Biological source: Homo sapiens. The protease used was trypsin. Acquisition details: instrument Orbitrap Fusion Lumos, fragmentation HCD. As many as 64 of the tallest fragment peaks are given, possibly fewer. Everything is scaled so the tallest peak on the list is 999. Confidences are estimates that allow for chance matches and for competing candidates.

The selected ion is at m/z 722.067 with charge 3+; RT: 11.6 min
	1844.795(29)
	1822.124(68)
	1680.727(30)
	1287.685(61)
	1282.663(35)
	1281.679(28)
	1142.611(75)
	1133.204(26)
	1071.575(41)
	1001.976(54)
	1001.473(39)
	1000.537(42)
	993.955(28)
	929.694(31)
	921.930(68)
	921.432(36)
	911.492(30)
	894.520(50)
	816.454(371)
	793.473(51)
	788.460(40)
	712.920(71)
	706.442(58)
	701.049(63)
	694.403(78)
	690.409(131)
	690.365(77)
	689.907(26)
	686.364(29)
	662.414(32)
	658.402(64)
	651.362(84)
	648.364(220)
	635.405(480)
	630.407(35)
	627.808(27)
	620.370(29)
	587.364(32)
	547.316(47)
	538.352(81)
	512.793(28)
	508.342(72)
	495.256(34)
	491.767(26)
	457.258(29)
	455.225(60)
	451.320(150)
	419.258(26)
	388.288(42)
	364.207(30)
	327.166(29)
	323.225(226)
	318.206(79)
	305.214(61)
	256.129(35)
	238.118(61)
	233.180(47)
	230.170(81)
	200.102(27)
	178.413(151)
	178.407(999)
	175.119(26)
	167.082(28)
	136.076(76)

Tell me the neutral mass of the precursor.
Applying (m/z − 1.00728) × 3 yields 2163.179 Da.

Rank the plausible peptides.
(tmtpro)-NQTPAPSAAQTSAPSK(tmtpro) - confident, 99%

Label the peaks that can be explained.
- int(APS-H2O), 238.118
- int(APS), 256.129
- tag ion, 305.214
- y3 2+, 318.206
- int(QTP), 327.166
- b1, 419.258
- y1, 451.320
- int(PSAAQ), 455.225
- int(PAPSAA), 495.256
- y2, 538.352
- b2, 547.316
- a3, 620.370
- y3, 635.405
- b3, 648.364
- y4, 706.442
- a5, 788.460
- y5, 793.473
- b5, 816.454
- y6, 894.520
- b7, 1000.537
- b8, 1071.575
- b9, 1142.611

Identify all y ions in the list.
y1, y2, y3, y4, y5 and y6.

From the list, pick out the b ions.
b1, b2, b3, b5, b7, b8 and b9.